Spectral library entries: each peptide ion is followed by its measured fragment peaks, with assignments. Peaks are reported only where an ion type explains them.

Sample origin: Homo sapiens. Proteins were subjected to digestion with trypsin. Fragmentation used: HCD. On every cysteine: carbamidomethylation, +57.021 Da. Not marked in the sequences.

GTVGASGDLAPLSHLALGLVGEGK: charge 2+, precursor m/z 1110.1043
147.113=5 y1
204.134=15 y2
240.134=5 b3-18
315.166=9 b4
368.192=12 b5-18
386.203=7 b5
390.198=44 y4
455.224=10 b6-18
489.267=23 y5
602.354=6 y6
627.270=7 b8-18
645.283=11 b8
659.372=35 y7
695.906=11 y14(2+)
740.356=19 b9-18
758.367=9 b9
772.456=18 y8
787.966=6 y16(2+)
811.393=33 b10-18
829.403=15 b10
843.493=25 y9
873.992=9 y18(2+)
917.506=12 y19(2+)
956.578=13 y10
981.536=16 y21(2+)
1031.080=7 y22(2+)
1093.638=13 y11
1101.101=19 precursor-18(2+)
1180.670=14 y12
1372.803=6 y14-18
1376.721=8 b15
1390.806=100 y14
1447.756=8 b16
1461.843=31 y15
1560.844=11 b17
1574.922=10 y16
1730.958=6 b19
1746.975=7 y18
1830.016=9 b20
1834.003=9 y19
Posterior probability: 99%